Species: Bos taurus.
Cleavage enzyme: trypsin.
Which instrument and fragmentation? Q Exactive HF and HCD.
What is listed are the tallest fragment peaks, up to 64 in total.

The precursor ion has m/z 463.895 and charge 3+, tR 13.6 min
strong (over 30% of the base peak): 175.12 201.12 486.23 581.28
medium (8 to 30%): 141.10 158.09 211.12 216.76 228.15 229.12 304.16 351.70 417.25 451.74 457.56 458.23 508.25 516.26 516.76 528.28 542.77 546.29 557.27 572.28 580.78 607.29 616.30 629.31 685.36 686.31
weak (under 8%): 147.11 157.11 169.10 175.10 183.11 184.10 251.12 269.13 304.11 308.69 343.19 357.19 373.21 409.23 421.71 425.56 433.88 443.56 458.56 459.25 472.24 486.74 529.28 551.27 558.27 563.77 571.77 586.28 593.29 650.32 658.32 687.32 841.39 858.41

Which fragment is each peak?
y1 at 175.12, y2 at 304.16, y4(2+) at 308.69, y5(2+) at 373.21, y8(2+) at 516.76, y9(2+) at 581.28, y10(3+) at 425.56, b2 at 229.12, y1-H2O at 157.11, y1-NH3 at 158.09, y8-NH3(2+) at 508.25, y9-H2O(2+) at 572.28, y10-NH3(2+) at 629.31, a2 at 201.12, internal AEER at 486.23

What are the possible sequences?
DLESAEERRER
Assignment confidence: very strong, 99%